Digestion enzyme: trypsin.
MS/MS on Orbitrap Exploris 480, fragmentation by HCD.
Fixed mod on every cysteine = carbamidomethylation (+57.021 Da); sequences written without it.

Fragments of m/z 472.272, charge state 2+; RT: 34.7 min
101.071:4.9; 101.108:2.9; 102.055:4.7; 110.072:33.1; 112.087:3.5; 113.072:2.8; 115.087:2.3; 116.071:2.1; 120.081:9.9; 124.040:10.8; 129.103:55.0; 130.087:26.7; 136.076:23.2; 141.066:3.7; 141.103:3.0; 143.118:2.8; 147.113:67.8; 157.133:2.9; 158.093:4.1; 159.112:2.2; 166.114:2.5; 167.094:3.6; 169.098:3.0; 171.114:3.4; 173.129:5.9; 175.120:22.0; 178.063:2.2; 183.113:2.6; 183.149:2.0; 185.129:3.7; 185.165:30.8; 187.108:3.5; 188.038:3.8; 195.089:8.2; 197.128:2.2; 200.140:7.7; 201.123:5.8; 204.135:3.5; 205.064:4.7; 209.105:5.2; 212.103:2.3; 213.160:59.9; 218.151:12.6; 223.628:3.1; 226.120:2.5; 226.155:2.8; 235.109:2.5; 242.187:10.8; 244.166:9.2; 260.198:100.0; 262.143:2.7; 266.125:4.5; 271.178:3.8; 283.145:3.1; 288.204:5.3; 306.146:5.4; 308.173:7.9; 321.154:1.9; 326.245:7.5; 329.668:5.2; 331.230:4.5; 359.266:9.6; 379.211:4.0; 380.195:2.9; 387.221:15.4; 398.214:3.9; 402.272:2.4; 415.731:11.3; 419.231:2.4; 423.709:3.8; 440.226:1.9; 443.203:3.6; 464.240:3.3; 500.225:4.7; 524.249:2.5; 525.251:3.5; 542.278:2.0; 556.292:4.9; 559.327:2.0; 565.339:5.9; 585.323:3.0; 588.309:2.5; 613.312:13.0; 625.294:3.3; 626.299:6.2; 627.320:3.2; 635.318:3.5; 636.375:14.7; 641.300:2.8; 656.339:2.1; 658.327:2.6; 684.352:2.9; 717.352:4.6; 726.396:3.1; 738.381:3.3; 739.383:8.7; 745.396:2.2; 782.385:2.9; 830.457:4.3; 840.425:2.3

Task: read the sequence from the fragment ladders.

The precursor has m/z 472.272 and charge 2+, which gives a neutral mass of 942.529 Da.

y series, C-terminal residue first, counted from water plus a proton (19.018):
y1 147.113: +128.095 = K
y2 218.151: +71.038 = A
y4 402.272: +184.121 = a gap consistent with A + L/I
y5 565.339: +163.067 = Y
y6 636.375: +71.036 = A
y8 830.457: +194.082 = a gap consistent with G + H
MH+ exceeds the last y ion by 113.08, corresponding to L/I

Beginning at a proton (1.007), read the b ions from the N-terminus:
b2 171.114: +170.107 = a gap consistent with A + V, or G + L/I
b3 308.173: +137.059 = H
b4 379.211: +71.038 = A
b5 542.278: +163.067 = Y
b6 613.312: +71.034 = A
b7 726.396: +113.084 = L/I
The last b ion falls 199.13 short of MH+ minus water, which corresponds to a gap consistent with A + K

Given the precursor mass, the b ion at 171.114 and the y ion at 830.457 break bonds that are 57.03 apart: G

This spectrum was matched to IGHAYALAK, which has a computed mass of 942.529 Da. These steps cannot tell L from I.

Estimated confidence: secure, 99%
Peaks accounted for:
ion	m/z
imm(K)	101.108
imm(H)	110.072
y1-H2O	129.103
y1-NH3	130.087
imm(Y)	136.076
a2	143.118
y1	147.113
b2	171.114
y2-H2O	200.140
y2-NH3	201.123
y2	218.151
internal GHA	266.125
internal AYA	306.146
b3	308.173
b4	379.211
y7^2	387.221
y4	402.272
y8^2	415.731
internal AYAL	419.231
internal HAYA	443.203
b5	542.278
y5	565.339
b6	613.312
y6	636.375
b7	726.396
y8	830.457